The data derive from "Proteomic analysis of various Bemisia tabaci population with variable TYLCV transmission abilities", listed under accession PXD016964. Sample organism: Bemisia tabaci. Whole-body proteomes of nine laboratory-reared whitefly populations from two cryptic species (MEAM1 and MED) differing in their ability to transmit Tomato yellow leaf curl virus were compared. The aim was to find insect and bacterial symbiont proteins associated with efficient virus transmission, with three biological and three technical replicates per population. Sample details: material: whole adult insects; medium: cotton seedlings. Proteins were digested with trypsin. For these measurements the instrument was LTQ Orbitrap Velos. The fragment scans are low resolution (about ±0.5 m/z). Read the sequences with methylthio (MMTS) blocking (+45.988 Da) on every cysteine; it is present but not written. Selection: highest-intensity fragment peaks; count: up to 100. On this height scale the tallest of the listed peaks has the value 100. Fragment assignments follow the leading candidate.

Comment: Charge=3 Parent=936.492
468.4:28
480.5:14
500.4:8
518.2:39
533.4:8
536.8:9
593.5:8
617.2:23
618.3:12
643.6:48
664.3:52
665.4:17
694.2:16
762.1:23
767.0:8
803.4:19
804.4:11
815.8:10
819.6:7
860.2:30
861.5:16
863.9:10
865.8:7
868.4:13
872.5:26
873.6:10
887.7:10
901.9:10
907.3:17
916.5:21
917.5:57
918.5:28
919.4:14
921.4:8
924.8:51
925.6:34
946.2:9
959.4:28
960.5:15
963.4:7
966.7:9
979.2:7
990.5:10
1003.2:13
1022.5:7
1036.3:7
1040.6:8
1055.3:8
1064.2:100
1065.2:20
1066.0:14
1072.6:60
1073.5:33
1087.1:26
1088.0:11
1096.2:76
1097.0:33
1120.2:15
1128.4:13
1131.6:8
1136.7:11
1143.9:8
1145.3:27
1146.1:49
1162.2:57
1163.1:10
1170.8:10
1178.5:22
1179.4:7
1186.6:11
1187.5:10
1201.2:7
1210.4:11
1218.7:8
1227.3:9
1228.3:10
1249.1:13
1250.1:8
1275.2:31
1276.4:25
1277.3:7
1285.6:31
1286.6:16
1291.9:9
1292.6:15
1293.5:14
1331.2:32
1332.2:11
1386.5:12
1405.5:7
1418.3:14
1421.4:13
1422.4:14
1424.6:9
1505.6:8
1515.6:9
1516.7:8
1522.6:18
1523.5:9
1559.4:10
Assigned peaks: 1096.2 (b20²⁺); 1072.6 (b11 or y18²⁺); 917.5 (y7); 664.3 (b7); 924.8 (y15²⁺); 1146.1 (b21²⁺); 643.6 (b13²⁺); 518.2 (y4); 1331.2 (b24²⁺); 1285.6 (b13); 918.5 (y7 iso1); 468.4 (b5); 959.4 (b10); 872.5 (b17²⁺); 762.1 (y12²⁺); 617.2 (y5); 1178.5 (y9); 803.4 (y6); 1522.6 (y12); 665.4 (b7 iso1); 694.2 (b14²⁺); 1286.6 (b13 iso1); 960.5 (b10 iso1); 1292.6 (y10); 1422.4 (y11 iso1); 1293.5 (y10 iso1); 1421.4 (y11); 1003.2 (b19²⁺); 868.4 (y14²⁺); 1386.5 (b14); 1136.7 (b21-H2O²⁺); 1186.6 (b12); 1210.4 (b22²⁺); 804.4 (y6 iso1); 1170.8 (y20²⁺); 1187.5 (b12 iso1); 1227.3 (y21²⁺); 1515.6 (b15); 946.2 (b18²⁺); 1523.5 (y12 iso1); 1516.7 (b15 iso1); 1201.2 (b22-H2O²⁺); 1179.4 (y9 iso1)
Putative peptide: APADLPVPVVINVTENNFNWVEELK (prob. 99%)
Modifications: none | Chemical formula: C129H199N31O39 | Explained intensity: 53% | Bond coverage: 17 of 24 | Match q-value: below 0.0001 | Order not fixed by the main ion series: A1-D4, P6-V7, P8-V10, E23-L24